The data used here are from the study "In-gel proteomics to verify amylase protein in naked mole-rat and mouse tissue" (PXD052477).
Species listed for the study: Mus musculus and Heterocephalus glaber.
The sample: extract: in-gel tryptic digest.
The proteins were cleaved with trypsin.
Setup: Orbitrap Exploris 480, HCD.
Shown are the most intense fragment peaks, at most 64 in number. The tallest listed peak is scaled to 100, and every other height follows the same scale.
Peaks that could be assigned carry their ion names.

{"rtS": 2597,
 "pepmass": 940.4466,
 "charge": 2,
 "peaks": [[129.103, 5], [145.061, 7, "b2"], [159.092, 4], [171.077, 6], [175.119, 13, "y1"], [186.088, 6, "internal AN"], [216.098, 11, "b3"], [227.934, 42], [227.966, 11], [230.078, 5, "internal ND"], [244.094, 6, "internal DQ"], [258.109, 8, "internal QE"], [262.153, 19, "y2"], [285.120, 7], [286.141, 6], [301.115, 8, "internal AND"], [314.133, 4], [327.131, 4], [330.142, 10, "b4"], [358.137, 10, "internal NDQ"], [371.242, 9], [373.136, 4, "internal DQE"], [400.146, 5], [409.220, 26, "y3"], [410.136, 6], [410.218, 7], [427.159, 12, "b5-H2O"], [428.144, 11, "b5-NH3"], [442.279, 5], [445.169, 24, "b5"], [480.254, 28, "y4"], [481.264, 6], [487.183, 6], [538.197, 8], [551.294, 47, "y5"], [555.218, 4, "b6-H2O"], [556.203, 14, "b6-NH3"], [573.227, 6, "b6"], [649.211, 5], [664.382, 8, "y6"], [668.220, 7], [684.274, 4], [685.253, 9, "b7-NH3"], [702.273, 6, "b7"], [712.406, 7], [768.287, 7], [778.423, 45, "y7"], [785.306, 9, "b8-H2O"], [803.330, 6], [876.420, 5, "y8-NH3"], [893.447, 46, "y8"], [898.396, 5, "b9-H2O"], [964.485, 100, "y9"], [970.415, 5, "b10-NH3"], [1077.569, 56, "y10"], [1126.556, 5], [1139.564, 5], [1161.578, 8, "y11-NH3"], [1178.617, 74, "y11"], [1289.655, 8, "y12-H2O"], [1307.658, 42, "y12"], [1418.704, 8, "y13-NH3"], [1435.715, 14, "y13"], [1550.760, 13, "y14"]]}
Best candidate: SGANDQETLADNIAAFSR
How sure: confident
Other contenders: n/a
Chemical formula: C77H122N24O31
Theoretical neutral mass: 1878.8708 Da
Error: +4.2 ppm
Share of listed intensity explained: 80%
Cleavages seen: 16 of 17
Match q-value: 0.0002